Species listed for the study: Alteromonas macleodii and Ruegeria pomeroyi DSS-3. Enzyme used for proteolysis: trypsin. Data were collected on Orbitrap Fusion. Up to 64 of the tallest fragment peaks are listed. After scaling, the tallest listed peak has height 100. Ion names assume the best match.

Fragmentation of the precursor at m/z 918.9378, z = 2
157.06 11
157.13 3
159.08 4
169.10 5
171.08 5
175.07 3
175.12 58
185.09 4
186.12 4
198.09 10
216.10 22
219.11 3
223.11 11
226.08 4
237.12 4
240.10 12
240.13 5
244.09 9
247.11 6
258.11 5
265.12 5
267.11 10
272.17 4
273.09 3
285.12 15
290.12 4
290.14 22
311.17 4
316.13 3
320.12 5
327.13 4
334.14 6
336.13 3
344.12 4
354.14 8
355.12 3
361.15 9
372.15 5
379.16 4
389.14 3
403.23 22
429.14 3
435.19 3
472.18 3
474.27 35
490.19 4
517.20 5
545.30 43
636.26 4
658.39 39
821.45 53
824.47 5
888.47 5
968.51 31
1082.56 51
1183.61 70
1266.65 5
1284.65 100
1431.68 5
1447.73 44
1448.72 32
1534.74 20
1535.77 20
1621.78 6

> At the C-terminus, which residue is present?
It is arginine (R).

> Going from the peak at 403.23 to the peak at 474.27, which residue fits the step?
That is a gap of 71.04, so it matches alanine (A) (residue mass 71.04).

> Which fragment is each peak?
y1+ +R = 175.12, y2+ +D = 290.14, y3+ +I = 403.23, y4+ +A = 474.27, y5+ +A = 545.30, y6+ +L = 658.39, y7+ +Y = 821.45, y8+ +F = 968.51, y9+ +N = 1082.56, y10+ +T = 1183.61, y11+ +T = 1284.65, y12+ +Y = 1447.73, y13+ +S = 1534.74, y14+ +S = 1621.78, b3+ +GAS = 216.10, y11-H2O+ = 1266.65, b3-H2O+ = 198.09, b4-H2O+ = 285.12, b5-H2O+ = 372.15, b7-H2O+ = 636.26, internal SS-H2O = 157.06, internal AS = 159.08, internal SS = 175.07, internal YT-CO = 237.12, internal YT-H2O = 247.11, internal YT = 265.12

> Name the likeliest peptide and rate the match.
GASSSYTTNFYLAAIDR, probability 99%